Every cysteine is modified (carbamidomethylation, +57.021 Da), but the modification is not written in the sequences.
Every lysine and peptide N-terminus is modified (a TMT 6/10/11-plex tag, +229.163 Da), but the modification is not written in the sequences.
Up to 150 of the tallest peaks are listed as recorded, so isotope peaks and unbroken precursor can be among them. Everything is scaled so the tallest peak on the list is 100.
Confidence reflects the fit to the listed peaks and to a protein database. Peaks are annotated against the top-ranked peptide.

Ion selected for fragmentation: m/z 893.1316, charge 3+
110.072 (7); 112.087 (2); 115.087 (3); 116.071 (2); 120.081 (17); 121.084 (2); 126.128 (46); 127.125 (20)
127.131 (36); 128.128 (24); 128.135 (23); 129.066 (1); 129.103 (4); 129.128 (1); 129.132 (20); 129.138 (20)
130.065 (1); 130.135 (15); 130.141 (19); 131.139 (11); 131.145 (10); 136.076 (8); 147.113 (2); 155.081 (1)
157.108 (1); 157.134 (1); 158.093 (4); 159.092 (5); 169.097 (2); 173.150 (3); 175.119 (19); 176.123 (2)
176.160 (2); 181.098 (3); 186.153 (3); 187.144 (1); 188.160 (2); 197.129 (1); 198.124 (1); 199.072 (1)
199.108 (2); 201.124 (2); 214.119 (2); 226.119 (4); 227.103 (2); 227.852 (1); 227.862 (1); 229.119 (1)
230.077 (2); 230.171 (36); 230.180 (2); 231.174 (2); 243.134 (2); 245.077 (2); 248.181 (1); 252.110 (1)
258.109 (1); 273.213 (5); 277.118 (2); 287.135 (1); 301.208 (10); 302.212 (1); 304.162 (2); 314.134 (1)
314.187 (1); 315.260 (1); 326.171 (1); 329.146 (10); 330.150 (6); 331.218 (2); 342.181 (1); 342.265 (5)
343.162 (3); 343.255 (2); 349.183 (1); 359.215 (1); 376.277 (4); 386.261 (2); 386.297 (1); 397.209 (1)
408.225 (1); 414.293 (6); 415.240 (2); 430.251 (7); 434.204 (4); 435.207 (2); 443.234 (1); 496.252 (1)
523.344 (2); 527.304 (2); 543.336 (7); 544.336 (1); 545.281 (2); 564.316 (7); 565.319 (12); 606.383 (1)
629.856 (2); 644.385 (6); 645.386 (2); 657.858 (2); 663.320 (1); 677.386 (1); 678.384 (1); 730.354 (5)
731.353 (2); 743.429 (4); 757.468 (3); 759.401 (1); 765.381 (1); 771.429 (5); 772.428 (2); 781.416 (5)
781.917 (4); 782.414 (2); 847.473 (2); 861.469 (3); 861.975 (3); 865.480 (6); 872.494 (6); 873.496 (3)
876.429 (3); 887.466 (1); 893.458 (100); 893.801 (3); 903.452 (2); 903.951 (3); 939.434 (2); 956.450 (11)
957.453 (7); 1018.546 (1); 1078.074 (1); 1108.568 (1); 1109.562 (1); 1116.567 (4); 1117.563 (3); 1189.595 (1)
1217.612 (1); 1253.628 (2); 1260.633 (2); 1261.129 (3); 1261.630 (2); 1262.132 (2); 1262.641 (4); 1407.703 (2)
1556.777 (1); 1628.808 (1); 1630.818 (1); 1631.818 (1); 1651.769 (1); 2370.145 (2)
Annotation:
175.119  y1+
349.183  y3+
496.252  y4+
730.354  y6+
956.450  y8+
781.416  y11++
903.452  y13++
301.208  b1+
414.293  b2+
543.336  b3+
644.385  b4+
757.468  b5+
872.494  b6+
1116.567  b8+
1217.612  b9+
861.469  b11++
157.108  y1-H2O+
158.093  y1-NH3+
273.213  a1+
386.297  a2+
314.134  int(PES)
606.383  int(TFK)
112.087  R-NH3 immonium
120.081  F immonium
230.171  tag ion
126.128  tag reporter
127.125  tag reporter
127.131  tag reporter
128.128  tag reporter
128.135  tag reporter
129.128  tag reporter
129.132  tag reporter
129.138  tag reporter
130.135  tag reporter
130.141  tag reporter
131.139  tag reporter
131.145  tag reporter
121.084  F immonium isotope
176.123  y1+ isotope
231.174  tag ion isotope
302.212  b1+ isotope
544.336  b3+ isotope
645.386  b4+ isotope
731.353  y6+ isotope
781.917  y11++ isotope
782.414  y11++ 2nd isotope
861.975  b11++ isotope
873.496  b6+ isotope
903.951  y13++ isotope
957.453  y8+ isotope
1117.563  b8+ isotope
What it could be: {"ALETIDEDTFKPESFFSSR": "firm, 99%"}
Modifications: only the fixed ones
Elemental formula: C115[13C]8H187N25[15N]2O39
Calculated monoisotopic mass: 2676.3689 Da
Precursor mass error: +1.5 ppm
Intensity explained: 56%
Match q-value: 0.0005
Protein: GH08125p (Dmel\CG11808, Q7K1H5)
Species: Drosophila melanogaster
Observed mass: 2676.373 Da
Residues whose order the peaks leave open: E7-D8, F10-K11, P12-E13, S14-F15

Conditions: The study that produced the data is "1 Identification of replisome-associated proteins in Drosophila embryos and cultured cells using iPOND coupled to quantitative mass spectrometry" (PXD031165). Sample species: Drosophila melanogaster. Recorded for this sample: extract: iPOND streptavidin pull-down of EdU-labelled nascent chromatin; multiplexed conditions: EdU pulse and thymidine chase replicates. The enzyme used for digestion was trypsin. Frag. method: HCD.